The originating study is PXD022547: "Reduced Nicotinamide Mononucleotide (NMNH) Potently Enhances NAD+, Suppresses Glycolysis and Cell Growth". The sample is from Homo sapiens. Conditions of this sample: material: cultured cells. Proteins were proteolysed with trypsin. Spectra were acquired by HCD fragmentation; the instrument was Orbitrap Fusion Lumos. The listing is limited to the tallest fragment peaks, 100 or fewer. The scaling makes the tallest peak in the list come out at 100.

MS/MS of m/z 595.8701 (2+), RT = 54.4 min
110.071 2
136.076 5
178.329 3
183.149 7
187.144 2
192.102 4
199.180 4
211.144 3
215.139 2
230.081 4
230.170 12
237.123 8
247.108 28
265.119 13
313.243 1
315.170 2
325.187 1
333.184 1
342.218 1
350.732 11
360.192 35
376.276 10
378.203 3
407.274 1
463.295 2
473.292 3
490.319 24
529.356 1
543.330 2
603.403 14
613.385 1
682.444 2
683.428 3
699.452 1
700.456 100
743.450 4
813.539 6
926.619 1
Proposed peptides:
1. YTIIPLNK(+229.16) [99%]
Elemental formula: C54[13C]4H96N11[15N]O14 | Matched intensity: 90% | Species: Homo sapiens | Precursor neutral mass: 1189.726 Da | Order not fixed by the main ion series: Y1-T2
Marked peaks: 136.076 [imm Y], 183.149 [internal IP-CO], 187.144 [internal TI-CO], 211.144 [internal IP], 215.139 [internal TI], 230.170 [intact tag], 237.123 [a2], 247.108 [b2-H2O], 265.119 [b2], 325.187 [internal PLN], 342.218 [y4-NH3++], 350.732 [y4++], 360.192 [b3-H2O], 376.276 [y1], 378.203 [b3], 407.274 [y5++], 473.292 [y2-NH3], 490.319 [y2], 603.403 [y3], 682.444 [y4-H2O], 683.428 [y4-NH3], 700.456 [y4], 813.539 [y5], 926.619 [y6]